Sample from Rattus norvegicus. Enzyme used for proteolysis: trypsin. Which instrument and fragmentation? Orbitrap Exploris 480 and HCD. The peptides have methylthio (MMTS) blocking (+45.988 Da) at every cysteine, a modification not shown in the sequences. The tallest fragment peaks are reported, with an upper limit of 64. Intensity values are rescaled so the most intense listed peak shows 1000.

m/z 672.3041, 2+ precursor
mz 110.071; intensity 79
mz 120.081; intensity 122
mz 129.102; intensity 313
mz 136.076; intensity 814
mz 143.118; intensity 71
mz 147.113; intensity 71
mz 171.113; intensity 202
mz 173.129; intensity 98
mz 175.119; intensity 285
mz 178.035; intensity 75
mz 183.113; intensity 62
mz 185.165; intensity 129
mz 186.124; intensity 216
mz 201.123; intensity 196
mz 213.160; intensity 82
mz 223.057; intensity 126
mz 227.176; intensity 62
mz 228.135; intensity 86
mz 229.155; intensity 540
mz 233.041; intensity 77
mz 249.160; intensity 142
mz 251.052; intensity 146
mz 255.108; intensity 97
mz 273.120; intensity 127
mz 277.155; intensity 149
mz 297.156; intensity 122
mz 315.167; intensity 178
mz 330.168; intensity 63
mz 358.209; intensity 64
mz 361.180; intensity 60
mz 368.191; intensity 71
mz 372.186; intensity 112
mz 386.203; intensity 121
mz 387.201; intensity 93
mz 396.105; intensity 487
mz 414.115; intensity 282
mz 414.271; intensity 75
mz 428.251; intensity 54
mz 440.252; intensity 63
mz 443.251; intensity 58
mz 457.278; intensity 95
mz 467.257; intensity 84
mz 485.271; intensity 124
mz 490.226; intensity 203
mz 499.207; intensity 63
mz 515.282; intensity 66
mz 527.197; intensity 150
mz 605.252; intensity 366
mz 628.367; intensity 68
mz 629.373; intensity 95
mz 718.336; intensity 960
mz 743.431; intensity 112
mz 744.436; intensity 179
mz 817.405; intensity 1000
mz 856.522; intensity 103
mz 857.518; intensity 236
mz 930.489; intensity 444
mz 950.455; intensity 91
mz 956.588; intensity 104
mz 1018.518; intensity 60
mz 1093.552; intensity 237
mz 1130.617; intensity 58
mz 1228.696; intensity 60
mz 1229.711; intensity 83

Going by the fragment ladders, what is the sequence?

Converting the precursor at m/z 672.3041 (2+) to neutral mass gives 1342.594 Da.

The y series goes from the C-terminus, and its starting value is water plus a proton (19.018):
y1 175.119: +156.101 = R
y ion 361.180: +186.061 = a gap (could be W, or A + D, or E + G, in either order)
y ion 490.226: +129.046 = E
y ion 605.252: +115.026 = D
y ion 718.336: +113.084 = L/I
y ion 817.405: +99.069 = V
y ion 930.489: +113.084 = L/I
y ion 1093.552: +163.063 = Y
The whole peptide (MH+) lies 250.05 above the last y ion, matching a gap (could be C(+45.99) + T, in either order)

The b series goes from the N-terminus, and its starting value is a proton (1.007):
b2 251.052: +250.045 = a gap (could be C(+45.99) + T, in either order)
b3 414.115: +163.063 = Y
b4 527.197: +113.082 = L/I

Together the steps give [250.045 Da]YLVLDE[186.061 Da]R, with each open stretch written as its mass. Leu and Ile weigh the same, so both are written L.

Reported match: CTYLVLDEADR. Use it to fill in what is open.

Gap 250.045 -> C[Methylthio]T (250.045)
Gap 186.061 -> AD (186.064)
Whole peptide: calculated 1342.590 Da, measured 1342.594.

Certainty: confident
Peak annotations:
136.076  imm Y
175.119  y1
185.165  int LV-CO
213.160  int LV
223.057  a2
233.041  b2-H2O
249.160  int YL-CO
251.052  b2
273.120  y2-NH3
277.155  int YL
361.180  y3
396.105  b3-H2O
414.115  b3
490.226  y4
499.207  a4
527.197  b4
605.252  y5
718.336  y6
817.405  y7
930.489  y8
1093.552  y9